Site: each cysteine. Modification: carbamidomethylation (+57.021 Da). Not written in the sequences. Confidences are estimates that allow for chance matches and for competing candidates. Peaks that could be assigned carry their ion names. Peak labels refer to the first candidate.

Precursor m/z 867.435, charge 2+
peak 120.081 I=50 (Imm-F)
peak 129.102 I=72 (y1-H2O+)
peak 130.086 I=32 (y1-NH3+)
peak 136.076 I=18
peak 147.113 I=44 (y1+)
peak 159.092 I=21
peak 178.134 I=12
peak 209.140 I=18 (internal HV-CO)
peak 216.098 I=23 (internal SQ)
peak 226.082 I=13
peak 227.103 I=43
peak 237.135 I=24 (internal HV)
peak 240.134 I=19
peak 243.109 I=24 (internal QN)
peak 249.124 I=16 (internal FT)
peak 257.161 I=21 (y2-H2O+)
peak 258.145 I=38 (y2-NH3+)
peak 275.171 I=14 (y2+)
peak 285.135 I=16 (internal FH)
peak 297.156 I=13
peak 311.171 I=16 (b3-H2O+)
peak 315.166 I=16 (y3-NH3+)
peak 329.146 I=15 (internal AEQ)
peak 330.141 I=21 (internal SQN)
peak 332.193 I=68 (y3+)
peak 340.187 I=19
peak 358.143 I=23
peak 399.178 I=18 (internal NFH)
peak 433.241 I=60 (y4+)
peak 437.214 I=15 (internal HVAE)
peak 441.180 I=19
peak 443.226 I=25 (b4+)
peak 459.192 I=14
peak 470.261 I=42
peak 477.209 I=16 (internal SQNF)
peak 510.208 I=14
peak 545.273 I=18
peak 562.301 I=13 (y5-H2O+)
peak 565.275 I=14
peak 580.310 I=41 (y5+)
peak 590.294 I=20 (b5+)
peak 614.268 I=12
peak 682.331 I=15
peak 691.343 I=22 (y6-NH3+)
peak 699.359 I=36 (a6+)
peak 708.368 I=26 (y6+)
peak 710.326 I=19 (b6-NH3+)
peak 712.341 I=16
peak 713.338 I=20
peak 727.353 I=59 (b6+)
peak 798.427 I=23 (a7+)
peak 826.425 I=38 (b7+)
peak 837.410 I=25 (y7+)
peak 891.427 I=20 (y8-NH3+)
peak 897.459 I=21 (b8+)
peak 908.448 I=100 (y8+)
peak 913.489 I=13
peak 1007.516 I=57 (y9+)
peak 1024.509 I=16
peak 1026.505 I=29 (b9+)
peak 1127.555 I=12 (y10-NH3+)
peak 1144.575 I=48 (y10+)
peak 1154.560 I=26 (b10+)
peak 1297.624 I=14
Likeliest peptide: LSQNFHVAEQFTGQK
Probability: 99%
Calculated mass: 1732.8533 Da
Intensity explained: 76%
Backbone bonds with an ion: 11 of 14
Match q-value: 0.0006
Taxon: Staphylococcus aureus
Neutral mass: 1732.855 Da

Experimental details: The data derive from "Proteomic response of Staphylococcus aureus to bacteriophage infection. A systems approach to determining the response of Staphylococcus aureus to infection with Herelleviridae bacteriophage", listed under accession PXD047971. Source organism: Staphylococcus aureus. Experimental condition: strain: SA191REV (sequence type 239); material: cells; medium: LB. Proteins were cut into peptides with trypsin. Analysis was carried out on Q Exactive HF.